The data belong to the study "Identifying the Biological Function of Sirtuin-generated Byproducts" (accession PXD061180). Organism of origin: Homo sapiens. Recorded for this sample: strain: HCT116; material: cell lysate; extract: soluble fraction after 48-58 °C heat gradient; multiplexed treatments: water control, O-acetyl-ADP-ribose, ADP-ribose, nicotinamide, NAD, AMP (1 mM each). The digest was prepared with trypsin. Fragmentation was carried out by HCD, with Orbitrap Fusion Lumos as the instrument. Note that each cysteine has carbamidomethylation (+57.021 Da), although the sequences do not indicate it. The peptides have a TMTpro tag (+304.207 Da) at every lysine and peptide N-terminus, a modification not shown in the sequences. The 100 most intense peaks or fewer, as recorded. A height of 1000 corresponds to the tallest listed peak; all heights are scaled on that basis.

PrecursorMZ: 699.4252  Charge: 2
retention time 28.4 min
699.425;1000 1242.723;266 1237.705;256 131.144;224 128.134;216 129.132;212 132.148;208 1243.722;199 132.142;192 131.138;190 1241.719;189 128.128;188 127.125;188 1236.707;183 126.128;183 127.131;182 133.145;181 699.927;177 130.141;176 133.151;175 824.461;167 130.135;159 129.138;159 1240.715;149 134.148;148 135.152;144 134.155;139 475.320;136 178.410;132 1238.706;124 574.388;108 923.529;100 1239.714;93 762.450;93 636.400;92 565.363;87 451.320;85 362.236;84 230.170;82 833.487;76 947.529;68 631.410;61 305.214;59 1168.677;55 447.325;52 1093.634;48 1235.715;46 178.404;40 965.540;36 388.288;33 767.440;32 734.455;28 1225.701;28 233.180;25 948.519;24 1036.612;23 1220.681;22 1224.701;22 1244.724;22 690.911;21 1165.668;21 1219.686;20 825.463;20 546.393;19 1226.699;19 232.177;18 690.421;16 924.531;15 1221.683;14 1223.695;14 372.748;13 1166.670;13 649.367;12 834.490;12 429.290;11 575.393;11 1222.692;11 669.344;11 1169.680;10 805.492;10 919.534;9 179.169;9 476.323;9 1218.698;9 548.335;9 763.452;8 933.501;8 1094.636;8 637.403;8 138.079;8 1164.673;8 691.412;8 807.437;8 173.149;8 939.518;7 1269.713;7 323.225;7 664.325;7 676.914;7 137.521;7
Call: GLVGMANK (low); alternatively GVLGMANK (very low)
Interpreted peaks (top candidate): 126.128 reporter, 127.125 reporter, 127.131 reporter, 128.128 reporter, 128.134 reporter, 129.132 reporter, 129.138 reporter, 130.135 reporter, 130.141 reporter, 131.138 reporter, 131.144 reporter, 132.142 reporter, 132.148 reporter, 133.145 reporter, 133.151 reporter, 134.148 reporter, 134.155 reporter, 135.152 reporter, 305.214 tag ion, 362.236 b(1), 447.325 a(2), 451.320 y(1), 475.320 b(2), 476.323 b(2) M+1, 546.393 a(3), 548.335 y(2)-NH3, 565.363 y(2), 574.388 b(3), 575.393 b(3) M+1, 631.410 b(4), 636.400 y(3), 637.403 y(3) M+1, 690.421 p-H2O^2+, 690.911 p-NH3^2+, 691.412 p-NH3^2+ M+1, 699.425 p^2+, 699.927 p^2+ M+1, 734.455 a(5), 762.450 b(5), 763.452 b(5) M+1, 767.440 y(4), 805.492 a(6), 807.437 y(5)-NH3, 824.461 y(5), 825.463 y(5) M+1, 833.487 b(6), 834.490 b(6) M+1, 919.534 a(7), 923.529 y(6), 924.531 y(6) M+1, 947.529 b(7), 1036.612 y(7)